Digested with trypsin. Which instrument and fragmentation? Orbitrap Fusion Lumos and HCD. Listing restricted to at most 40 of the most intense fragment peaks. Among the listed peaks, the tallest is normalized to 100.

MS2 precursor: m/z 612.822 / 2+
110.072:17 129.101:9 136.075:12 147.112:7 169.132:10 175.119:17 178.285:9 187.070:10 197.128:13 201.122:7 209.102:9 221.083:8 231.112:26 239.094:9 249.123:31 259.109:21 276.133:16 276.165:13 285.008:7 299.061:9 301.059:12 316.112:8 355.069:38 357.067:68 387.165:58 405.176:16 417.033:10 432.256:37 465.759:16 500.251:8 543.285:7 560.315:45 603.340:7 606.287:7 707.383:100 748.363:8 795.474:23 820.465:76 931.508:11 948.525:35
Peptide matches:
#1 EFQLFQGVTR (firm)
Elemental formula: C56H85N15O16
Cleavages seen: 7 of 9
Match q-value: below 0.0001
Residues the ladder does not order: E1-F2, G7-V8
Marked peaks:
y1 175.119
int(VT) 201.122
a2 249.123
b2-H2O 259.109
int(FQ) 276.133
y2 276.165
b3-H2O 387.165
b3 405.176
y4 432.256
y8-H2O(2+) 465.759
b4-H2O 500.251
y5-NH3 543.285
y5 560.315
y6 707.383
y7 820.465
y8 948.525